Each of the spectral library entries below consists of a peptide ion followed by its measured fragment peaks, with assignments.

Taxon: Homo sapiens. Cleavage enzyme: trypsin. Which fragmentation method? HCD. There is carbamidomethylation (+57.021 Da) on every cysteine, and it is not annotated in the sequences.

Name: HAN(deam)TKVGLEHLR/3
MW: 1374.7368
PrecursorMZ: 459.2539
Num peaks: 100
101.07 64
102.06 59 imm(E)
110.07 923 imm(H)
120.08 310
127.09 52
129.07 40
129.10 675
136.08 611
137.10 37
137.12 395
138.07 40
143.12 99
147.11 40
155.08 41
155.13 87
157.13 630
159.08 40
171.11 38
173.13 63
175.12 279 y(1)
181.11 246 a(2)
183.15 45
185.13 531
185.16 59
201.12 49
205.10 63
207.11 52
208.12 40
209.10 541 b(2)
213.13 46 y(3)++
230.15 63
234.17 72
243.14 57
249.16 219
252.18 478
277.16 54
288.20 80 y(2)
300.11 41
304.16 146
306.12 87 b(3)-H2O
312.68 55
313.18 55
317.14 58
317.67 104 b(6)-H2O++
322.19 138
324.13 136 b(3)
326.67 58 b(6)++
348.19 123
350.18 39
362.71 78 y(6)++
368.72 96
388.23 46
389.24 149
397.73 75
400.22 125
407.17 132 b(4)-H2O
408.23 47 y(3)-NH3
412.24 70 y(7)++
417.70 41
425.18 81 b(4)
425.26 218 y(3)
426.27 52
442.20 51
444.25 46 internal N(deam)TKV
457.25 191
474.24 44
476.29 37 y(8)++
485.25 326
513.31 47
526.82 112 y(9)++
528.29 110
529.29 40
536.29 40
539.27 68
539.78 51
553.27 113 b(5)
554.31 268 y(4)
556.29 165
568.35 93
573.36 410
584.33 169
584.83 44
586.35 44
588.35 67
617.32 62
617.83 59
619.84 118 y(11)++
620.36 62
667.40 109
668.39 46
681.43 287
707.38 97 y(6)-NH3
713.39 53
724.41 999 y(6)
735.42 44
736.42 984
780.50 129
806.46 45
807.46 504
823.48 376 y(7)
Reliability: 99%